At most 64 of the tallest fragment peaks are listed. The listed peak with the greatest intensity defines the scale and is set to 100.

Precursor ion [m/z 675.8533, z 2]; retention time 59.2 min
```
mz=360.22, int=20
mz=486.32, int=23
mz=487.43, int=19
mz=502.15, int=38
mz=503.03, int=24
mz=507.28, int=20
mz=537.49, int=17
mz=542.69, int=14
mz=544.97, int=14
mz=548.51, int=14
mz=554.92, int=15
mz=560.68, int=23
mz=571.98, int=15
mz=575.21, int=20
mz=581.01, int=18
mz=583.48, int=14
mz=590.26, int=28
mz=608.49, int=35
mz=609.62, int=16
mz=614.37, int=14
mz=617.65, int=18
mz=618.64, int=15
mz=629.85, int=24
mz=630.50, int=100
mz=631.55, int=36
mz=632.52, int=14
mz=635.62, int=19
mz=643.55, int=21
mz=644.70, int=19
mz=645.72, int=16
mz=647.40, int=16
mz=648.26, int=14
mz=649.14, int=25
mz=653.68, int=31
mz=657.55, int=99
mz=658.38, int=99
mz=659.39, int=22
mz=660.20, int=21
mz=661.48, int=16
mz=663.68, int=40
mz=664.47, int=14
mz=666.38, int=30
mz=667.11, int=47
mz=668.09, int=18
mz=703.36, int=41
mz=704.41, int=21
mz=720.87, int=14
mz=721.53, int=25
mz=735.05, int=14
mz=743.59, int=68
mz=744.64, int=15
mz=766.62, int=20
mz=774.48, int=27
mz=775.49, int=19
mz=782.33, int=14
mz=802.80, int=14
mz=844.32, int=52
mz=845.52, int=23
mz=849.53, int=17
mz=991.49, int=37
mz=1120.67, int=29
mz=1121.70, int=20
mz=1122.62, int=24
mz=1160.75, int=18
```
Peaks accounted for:
y5	502.15
y6 +K	630.50
y7 +I	743.59
y8 +T	844.32
y9 +F	991.49
y10 +E	1120.67
b3 +MVE	360.22
b4 +F	507.28
b5 +T	608.49
b6 +I	721.53
b7 +K	849.53
b10 +PTI	1160.75
b5-H2O	590.26
b6-H2O	703.36
precursor-H2O^2	667.11
b5+i	609.62
y6+i	631.55
b6-H2O+i	704.41
y7+i	744.64
y8+i	845.52
y10+i	1121.70
Rank 1: MVEFTIKPTIGD
Confidence in the match: 99%
Modified residues: none
Formula: C61H99N13O19S
Precursor mass error: +1.4 ppm
Matched intensity: 42%
Bond coverage: 7 of 11
Measured neutral mass: 1349.692 Da

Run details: The protease used was trypsin. MS/MS on LTQ Orbitrap Velos, fragmentation by CID. MS2 resolution: low (0.5 m/z tolerance).